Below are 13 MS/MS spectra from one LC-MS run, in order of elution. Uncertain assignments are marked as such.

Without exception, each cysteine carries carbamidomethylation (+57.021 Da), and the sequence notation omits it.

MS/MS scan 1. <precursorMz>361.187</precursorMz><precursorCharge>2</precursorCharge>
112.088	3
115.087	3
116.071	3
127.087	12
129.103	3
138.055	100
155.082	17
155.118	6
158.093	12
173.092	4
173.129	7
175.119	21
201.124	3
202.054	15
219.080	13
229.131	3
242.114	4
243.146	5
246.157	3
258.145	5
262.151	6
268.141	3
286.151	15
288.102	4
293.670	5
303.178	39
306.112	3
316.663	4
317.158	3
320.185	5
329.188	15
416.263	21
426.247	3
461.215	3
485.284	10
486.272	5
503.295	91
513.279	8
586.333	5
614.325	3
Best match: AM[Oxidation]SIGAR
P(correct): 99%
Competing matches: none
Explained peaks: {"y5": 503.30, "y3": 303.18, "y4": 416.26, "y1": 175.12, "b2-CH4SO": 155.08, "p-CH4SO++": 329.19, "y3-NH3": 286.15, "b2": 219.08, "y1-NH3": 158.09, "y5-H2O": 485.28, "int. SI-CO": 173.13, "y5-NH3": 486.27, "y6-CH4SO": 586.33, "int. SIG": 258.15, "y5-H2O++": 243.15, "b3-CH4SO": 242.11, "b3-H2O": 288.10, "y6-H2O++": 316.66, "Imm-R-NH3": 112.09, "y2": 246.16, "b3": 306.11, "int. SI": 201.12, "y2-NH3": 229.13, "y6-NH3++": 317.16}

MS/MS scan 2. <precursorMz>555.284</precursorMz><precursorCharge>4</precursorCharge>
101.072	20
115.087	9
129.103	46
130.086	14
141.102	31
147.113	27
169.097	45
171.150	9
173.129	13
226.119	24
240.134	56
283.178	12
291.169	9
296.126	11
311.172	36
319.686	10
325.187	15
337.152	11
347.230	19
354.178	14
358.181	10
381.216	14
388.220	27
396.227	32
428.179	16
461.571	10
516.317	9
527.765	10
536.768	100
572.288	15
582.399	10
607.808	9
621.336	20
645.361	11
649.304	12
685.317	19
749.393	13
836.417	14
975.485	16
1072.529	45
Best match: APVQPQQSPAAAPGGTDEKPSGK
P(correct): 99%
Competing matches: none
Explained peaks: {"y11++": 536.77, "int. PAA": 240.13, "y1-H2O": 129.10, "y11": 1072.53, "b2": 169.10, "int. PAAA": 311.17, "b4": 396.23, "a2": 141.10, "y4": 388.22, "y1": 147.11, "int. QP": 226.12, "b6": 621.34, "Imm-Q": 101.07, "y10": 975.49, "int. PGGTD": 428.18, "int. PVQ": 325.19, "y12++": 572.29, "y1-NH3": 130.09, "int. QPQ": 354.18, "b8": 836.42, "b7": 749.39, "y6": 645.36, "y15+++": 461.57, "y11-H2O++": 527.77, "y11+++": 358.18, "y3": 291.17, "y13++": 607.81, "y5": 516.32}

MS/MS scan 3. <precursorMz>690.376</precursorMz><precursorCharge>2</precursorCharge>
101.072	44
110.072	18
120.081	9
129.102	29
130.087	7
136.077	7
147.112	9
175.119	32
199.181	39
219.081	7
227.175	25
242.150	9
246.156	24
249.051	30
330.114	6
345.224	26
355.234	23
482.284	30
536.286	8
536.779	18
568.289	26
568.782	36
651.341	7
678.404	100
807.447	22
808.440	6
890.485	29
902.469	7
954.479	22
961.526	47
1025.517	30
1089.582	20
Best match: LLQAM[Oxidation]EPVHVAR
P(correct): 99%
Competing matches: none
Explained peaks: {"y6": 678.40, "y9-CH4SO": 961.53, "Imm-Q": 101.07, "a2": 199.18, "y10-NH3++": 568.78, "y1": 175.12, "y9": 1025.52, "y4": 482.28, "y8-CH4SO": 890.49, "y10-H2O++": 568.29, "y3": 345.22, "b2": 227.18, "y2": 246.16, "b3": 355.23, "y8": 954.48, "y7": 807.45, "y10-CH4SO": 1089.58, "Imm-H": 110.07, "int. LQ": 242.15, "int. AM[Oxidation]": 219.08}

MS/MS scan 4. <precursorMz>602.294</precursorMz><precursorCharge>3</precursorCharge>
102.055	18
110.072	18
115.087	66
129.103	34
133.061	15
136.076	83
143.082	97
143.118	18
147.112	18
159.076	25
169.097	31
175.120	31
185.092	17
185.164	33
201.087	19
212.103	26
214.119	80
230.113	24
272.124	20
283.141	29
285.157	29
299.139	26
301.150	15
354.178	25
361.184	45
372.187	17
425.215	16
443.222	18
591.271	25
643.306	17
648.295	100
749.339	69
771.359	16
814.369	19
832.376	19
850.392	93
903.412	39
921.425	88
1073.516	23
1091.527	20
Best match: AAAASAAEAGIATTGTEGER
P(correct): 99%
Competing matches: none
Explained peaks: {"y6": 648.30, "b2": 143.08, "y8": 850.39, "y9": 921.43, "b3": 214.12, "y7": 749.34, "a2": 115.09, "y3": 361.18, "y9-H2O": 903.41, "y1": 175.12, "b4": 285.16, "int. AAS-H2O": 212.10, "b5-H2O": 354.18, "int. AS": 159.08, "y5": 591.27, "int. AAS": 230.11, "y11-H2O": 1073.52, "int. AAE": 272.12, "y11": 1091.53, "y8-H2O": 832.38, "int. AE": 201.09, "b6": 443.22, "Imm-E": 102.06, "b8": 643.31, "b5": 372.19, "b6-H2O": 425.22, "b10": 771.36, "int. AAAS": 301.15}

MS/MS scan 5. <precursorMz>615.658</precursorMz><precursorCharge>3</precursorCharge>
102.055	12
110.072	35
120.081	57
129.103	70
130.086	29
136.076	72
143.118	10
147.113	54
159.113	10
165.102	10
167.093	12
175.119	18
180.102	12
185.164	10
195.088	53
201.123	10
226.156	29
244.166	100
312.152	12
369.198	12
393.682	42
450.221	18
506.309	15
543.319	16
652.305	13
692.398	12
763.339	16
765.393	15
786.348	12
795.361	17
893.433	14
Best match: GHEKEALQLM[Oxidation]ATYLPK
P(correct): 90%
Competing matches: none
Explained peaks: {"y2": 244.17, "Imm-Y": 136.08, "y1-H2O": 129.10, "y1": 147.11, "b2": 195.09, "Imm-H": 110.07, "y1-NH3": 130.09, "y2-H2O": 226.16, "b7": 765.39, "b6": 652.31, "Imm-E": 102.06, "y6": 692.40, "a2": 167.09}

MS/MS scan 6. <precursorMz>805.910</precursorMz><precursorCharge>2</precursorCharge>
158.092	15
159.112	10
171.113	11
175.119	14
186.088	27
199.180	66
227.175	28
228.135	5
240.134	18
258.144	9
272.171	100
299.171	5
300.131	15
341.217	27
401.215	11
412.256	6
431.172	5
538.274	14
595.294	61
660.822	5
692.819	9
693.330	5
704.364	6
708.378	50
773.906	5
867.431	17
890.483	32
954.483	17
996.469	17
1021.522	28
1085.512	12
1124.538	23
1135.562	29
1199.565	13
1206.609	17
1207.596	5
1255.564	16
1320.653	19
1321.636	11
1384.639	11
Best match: LINANMM[Oxidation]VLGHEPR
P(correct): 98%
Competing matches: none
Explained peaks: {"y2": 272.17, "a2": 199.18, "y5": 595.29, "y6": 708.38, "y8-CH4SO": 890.48, "y10-CH4SO": 1135.56, "b2": 227.18, "y9-CH4SO": 1021.52, "b3": 341.22, "int. NA": 186.09, "y12-CH4SO": 1320.65, "y8": 954.48, "y11-CH4SO": 1206.61, "int. NAN": 300.13, "y1-NH3": 158.09, "y1": 175.12, "y4": 538.27, "y10": 1199.57, "y9": 1085.51, "b12-H2O": 1321.64, "int. LG": 171.11, "y3": 401.22, "y12": 1384.64, "y12++": 692.82, "b4": 412.26, "int. NANM": 431.17, "p-CH4SO++": 773.91, "int. IN": 228.14, "int. INA": 299.17}

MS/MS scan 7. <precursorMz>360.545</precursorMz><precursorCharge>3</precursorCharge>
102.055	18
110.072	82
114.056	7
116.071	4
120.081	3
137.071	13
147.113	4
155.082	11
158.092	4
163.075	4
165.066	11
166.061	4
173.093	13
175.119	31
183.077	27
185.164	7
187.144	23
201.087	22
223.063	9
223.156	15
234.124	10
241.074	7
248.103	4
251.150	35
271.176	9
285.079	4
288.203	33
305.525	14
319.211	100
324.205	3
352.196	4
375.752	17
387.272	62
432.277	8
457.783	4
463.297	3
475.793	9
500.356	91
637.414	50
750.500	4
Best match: TNNLSKKFK
P(correct): 75%
Competing matches: none
Explained peaks: {"y5++": 319.21, "y5": 637.41, "y6++": 375.75, "y6": 750.50, "y1": 147.11, "Imm-F": 120.08}

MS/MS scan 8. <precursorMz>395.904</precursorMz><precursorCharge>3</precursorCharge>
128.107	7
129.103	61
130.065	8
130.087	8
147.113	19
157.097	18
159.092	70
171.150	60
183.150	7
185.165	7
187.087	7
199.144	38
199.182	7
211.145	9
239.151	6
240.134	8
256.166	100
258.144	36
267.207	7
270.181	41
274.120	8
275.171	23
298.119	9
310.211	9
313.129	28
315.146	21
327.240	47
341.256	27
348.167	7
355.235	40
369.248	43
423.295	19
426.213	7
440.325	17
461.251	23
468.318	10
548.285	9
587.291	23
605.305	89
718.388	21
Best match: VVGVLLGSWQK
P(correct): 99%
Competing matches: none
Explained peaks: {"b3": 256.17, "y5": 605.31, "Imm-W": 159.09, "y1-H2O": 129.10, "a2": 171.15, "a4": 327.24, "int. VGVL": 369.25, "int. GVL": 270.18, "b4": 355.24, "b2": 199.14, "y2-NH3": 258.14, "y5-H2O": 587.29, "y2": 275.17, "y3": 461.25, "y6": 718.39, "int. WQ": 315.15, "y1": 147.11, "int. VG": 157.10, "a5": 440.33, "b5": 468.32, "y4": 548.29, "y1-NH3": 130.09, "int. SW": 274.12}

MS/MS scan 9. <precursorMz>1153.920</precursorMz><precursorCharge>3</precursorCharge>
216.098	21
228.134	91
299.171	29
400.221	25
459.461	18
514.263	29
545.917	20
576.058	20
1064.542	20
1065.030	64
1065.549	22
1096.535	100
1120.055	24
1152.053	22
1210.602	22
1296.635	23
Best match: LNATNIELATVQPGQNFHM[Oxidation]FTKEELEEVIK
P(correct): 60%
Competing matches: none
Explained peaks: {"y18++": 1096.54, "b2": 228.13, "b3": 299.17, "b5": 514.26, "b4": 400.22, "y19-NH3++": 1152.05, "int. TN": 216.10, "y18-CH4SO++": 1064.54}

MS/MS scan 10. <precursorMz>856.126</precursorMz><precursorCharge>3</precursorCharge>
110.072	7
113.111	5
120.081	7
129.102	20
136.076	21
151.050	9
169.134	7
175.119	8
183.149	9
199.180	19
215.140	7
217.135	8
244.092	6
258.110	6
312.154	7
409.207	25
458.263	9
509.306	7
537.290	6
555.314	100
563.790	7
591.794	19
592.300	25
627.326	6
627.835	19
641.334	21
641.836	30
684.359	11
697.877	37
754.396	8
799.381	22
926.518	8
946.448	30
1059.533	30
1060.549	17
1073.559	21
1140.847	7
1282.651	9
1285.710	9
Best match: KFHGILDQGEGVLIIFDEPPVDK
P(correct): 90%
Competing matches: none
Explained peaks: {"y5": 555.31, "b13++": 697.88, "y9": 1059.53, "b12++ M+1": 641.84, "y8": 946.45, "b11++ M+1": 592.30, "int. PPVD": 409.21, "y7": 799.38, "b12++": 641.33, "y1-H2O": 129.10, "b11++": 591.79, "y6": 684.36, "y4": 458.26, "y11": 1285.71, "int. PVD": 312.15, "Imm-F": 120.08, "Imm-H": 110.07, "int. DQ": 244.09}

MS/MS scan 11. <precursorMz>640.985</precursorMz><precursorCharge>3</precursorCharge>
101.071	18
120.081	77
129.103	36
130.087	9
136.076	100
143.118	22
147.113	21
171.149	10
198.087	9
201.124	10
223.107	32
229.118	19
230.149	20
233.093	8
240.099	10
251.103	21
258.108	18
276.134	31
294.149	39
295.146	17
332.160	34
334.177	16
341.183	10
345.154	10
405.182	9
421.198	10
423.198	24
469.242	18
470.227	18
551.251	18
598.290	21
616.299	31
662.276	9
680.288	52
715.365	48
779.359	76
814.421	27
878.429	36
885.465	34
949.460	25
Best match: YSVFFQSLAVVEQEM[Oxidation]K
P(correct): 99%
Competing matches: none
Explained peaks: {"Imm-Y": 136.08, "Imm-F": 120.08, "y6": 779.36, "y5": 680.29, "y6-CH4SO": 715.37, "y2": 294.15, "y7": 878.43, "y1-H2O": 129.10, "b3-H2O": 332.16, "y8-CH4SO": 885.47, "a2": 223.11, "int. FQ": 276.13, "y8": 949.46, "y3": 423.20, "y1": 147.11, "b2": 251.10, "y2-CH4SO": 230.15, "int. VE": 229.12, "y4": 551.25, "int. EQ": 258.11, "Imm-Q": 101.07, "int. FF": 295.15, "int. SVF": 334.18, "int. SL": 201.12, "int. EQ-H2O": 240.10, "y5-H2O": 662.28, "y3-H2O": 405.18, "y1-NH3": 130.09, "b2-H2O": 233.09}

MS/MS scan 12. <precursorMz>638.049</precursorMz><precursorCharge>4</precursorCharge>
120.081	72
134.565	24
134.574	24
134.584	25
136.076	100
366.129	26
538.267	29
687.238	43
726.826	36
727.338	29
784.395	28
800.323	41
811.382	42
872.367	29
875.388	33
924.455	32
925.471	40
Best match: NECDPALALLSDYVLHNSNTM[Oxidation]R
P(correct): 60%
Competing matches: none
Explained peaks: {"Imm-Y": 136.08, "b6": 687.24, "y7-CH4SO": 811.38, "b7": 800.32, "y12++": 726.83, "y7": 875.39, "int. SDY": 366.13}

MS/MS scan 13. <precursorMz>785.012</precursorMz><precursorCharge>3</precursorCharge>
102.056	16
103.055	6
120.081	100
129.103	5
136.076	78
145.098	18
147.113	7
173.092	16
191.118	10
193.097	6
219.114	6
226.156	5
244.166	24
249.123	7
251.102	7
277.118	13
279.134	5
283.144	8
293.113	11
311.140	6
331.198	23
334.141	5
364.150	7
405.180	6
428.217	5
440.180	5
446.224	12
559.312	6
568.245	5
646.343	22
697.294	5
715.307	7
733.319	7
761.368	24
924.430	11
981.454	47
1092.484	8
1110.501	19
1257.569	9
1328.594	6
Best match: TAYSYFYEAFEGYDSIDSPK
P(correct): 99%
Competing matches: none
Explained peaks: {"Imm-F": 120.08, "Imm-Y": 136.08, "y9": 981.45, "y7": 761.37, "y2": 244.17, "y3": 331.20, "y6": 646.34, "y10": 1110.50, "a2": 145.10, "Imm-E": 102.06, "b2": 173.09, "int. FE": 277.12, "y4": 446.22, "y8": 924.43, "int. YE": 293.11, "int. AF-CO": 191.12, "y11": 1257.57, "y10-H2O": 1092.48, "int. YF-CO": 283.14, "int. YS": 251.10, "b6-H2O": 715.31, "int. FE-CO": 249.12, "y1": 147.11, "b6": 733.32, "int. YEA": 364.15, "int. YF": 311.14, "int. AF": 219.11, "b4-H2O": 405.18, "y5": 559.31, "y12": 1328.59, "y2-H2O": 226.16, "int. FEG": 334.14, "y1-H2O": 129.10, "int. FYE": 440.18, "b5-H2O": 568.25, "y4-H2O": 428.22}

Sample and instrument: The sample was sourced from Homo sapiens. Sample details: strain: HCT116; material: cells; genotype: PSMD6-EGFP-3xFLAG knock-in (homozygous); treatment: formaldehyde cross-linking 0.2%; extract: anti-FLAG pull-down, FLAG peptide elution. The enzyme used for digestion was trypsin. MS2 spectra: HCD, acquired on Q Exactive.